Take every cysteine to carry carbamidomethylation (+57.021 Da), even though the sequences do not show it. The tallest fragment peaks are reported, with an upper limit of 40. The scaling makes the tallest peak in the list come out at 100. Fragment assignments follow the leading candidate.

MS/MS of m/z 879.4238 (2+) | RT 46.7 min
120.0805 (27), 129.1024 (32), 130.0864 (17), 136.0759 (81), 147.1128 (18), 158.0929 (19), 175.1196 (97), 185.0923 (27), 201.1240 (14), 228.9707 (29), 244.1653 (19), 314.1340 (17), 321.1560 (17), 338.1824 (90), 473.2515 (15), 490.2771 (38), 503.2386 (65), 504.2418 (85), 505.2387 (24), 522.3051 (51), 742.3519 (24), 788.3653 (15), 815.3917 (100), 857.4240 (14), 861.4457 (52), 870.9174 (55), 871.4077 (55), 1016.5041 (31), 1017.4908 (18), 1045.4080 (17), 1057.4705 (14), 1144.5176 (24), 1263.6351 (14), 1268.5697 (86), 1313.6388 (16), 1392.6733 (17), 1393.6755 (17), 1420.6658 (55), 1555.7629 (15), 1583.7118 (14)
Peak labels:
- 175.1196: y1 +R
- 338.1824: y2 +Y
- 742.3519: y5 +QFE
- 1057.4705: y7 +WE
- 1268.5697: y9 +PN
- 490.2771: b4
- 1016.5041: b8
- 1420.6658: b11 +QFE
- 1583.7118: b12 +Y
- 158.0929: y1-17
- 321.1560: y2-17
- 473.2515: b4-17
- 1392.6733: a11
- 870.9174: precursor-17(2+)
- 120.0805: immonium F
- 136.0759: immonium Y
- 1393.6755: a11+i
Match: LGYRPNWEQFEYR, probability 99%
Molecular formula: C82H112N22O22
Calculated mass: 1756.8322 Da
Precursor mass error: +0.5 ppm
Matched intensity: 49%
Backbone bonds with an ion: 5 of 12
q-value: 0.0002
Order not fixed by the main ion series: L1-R4, P5-N6, W7-E8, Q9-E11

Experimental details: Experimental condition: organism: Metallosphaera javensis and Candidatus Micrarchaeota ARM-1; material: whole cells; treatment: co-culture with symbiont ARM-1. Digest: trypsin. Spectra were acquired by HCD fragmentation; the instrument was Orbitrap Exploris 480.